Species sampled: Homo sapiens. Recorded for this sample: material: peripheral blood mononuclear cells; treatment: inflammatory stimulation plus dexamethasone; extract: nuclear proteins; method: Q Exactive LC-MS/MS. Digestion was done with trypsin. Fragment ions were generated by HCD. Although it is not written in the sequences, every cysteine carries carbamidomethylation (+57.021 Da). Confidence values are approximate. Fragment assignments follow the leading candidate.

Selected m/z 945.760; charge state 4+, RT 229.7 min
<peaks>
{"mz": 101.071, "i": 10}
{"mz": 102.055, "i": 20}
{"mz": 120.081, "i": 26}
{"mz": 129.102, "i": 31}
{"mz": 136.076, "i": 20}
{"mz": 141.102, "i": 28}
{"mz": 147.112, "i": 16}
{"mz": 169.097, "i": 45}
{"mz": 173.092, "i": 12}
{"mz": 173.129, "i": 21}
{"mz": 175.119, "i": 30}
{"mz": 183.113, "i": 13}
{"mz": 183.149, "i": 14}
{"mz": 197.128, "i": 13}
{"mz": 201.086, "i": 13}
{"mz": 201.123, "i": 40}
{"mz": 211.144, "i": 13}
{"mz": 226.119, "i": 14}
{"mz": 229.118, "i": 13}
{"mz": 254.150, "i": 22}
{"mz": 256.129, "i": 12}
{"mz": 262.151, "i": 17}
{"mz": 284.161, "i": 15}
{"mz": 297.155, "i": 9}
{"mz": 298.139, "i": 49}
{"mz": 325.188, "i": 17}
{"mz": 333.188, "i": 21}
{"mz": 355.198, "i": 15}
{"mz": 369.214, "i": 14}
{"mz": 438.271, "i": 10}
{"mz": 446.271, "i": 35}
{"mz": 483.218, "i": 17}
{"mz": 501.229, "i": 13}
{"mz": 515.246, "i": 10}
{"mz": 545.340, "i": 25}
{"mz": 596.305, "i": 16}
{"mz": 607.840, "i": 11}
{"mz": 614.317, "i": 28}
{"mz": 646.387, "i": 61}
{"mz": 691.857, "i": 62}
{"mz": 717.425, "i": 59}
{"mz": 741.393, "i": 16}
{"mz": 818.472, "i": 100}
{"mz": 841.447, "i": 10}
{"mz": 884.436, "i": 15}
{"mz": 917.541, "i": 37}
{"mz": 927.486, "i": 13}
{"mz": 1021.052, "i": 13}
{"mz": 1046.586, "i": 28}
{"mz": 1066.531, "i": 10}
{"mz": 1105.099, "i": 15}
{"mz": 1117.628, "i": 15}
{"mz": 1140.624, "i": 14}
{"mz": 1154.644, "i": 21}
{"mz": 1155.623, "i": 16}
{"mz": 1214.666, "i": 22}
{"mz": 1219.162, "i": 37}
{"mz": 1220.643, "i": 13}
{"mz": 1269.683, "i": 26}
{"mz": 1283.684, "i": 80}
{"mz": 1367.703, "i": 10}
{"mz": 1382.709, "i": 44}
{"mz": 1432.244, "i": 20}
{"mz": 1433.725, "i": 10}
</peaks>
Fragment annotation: 101.071 is Imm-Q, 102.055 is Imm-E, 141.102 is int. PA-CO, 169.097 is int. PA, 173.092 is int. TA, 173.129 is int. SL-CO, 175.119 is y1, 183.113 is int. SL-H2O, 201.086 is int. AE, 201.123 is int. SL, 226.119 is int. QP, 229.118 is int. VE, 262.151 is y2, 284.161 is b3-H2O, 297.155 is int. QPA, 298.139 is int. EPA, 333.188 is y3, 446.271 is y4, 545.340 is y5, 607.840 is y12^2, 646.387 is y6, 717.425 is y7, 818.472 is y8, 917.541 is y9, 1021.052 is b17^2, 1046.586 is y10, 1105.099 is b19^2, 1117.628 is y11, 1154.644 is b20^2, 1214.666 is y12, 1219.162 is b21^2, 1283.684 is b22^2, 1432.244 is b25^2
Possible peptides: {"TSLTVVLLRWEEELSRQPAVEEPAEVTATVLASR": 0.90}
Modified residues: none
Explained intensity: 63%
Bond coverage: 16 of 33
From protein: Intercellular adhesion molecule 3 (ICAM3, P32942)
Taxon: Homo sapiens
Stretches of unproven order: T1-Q17, P18-A19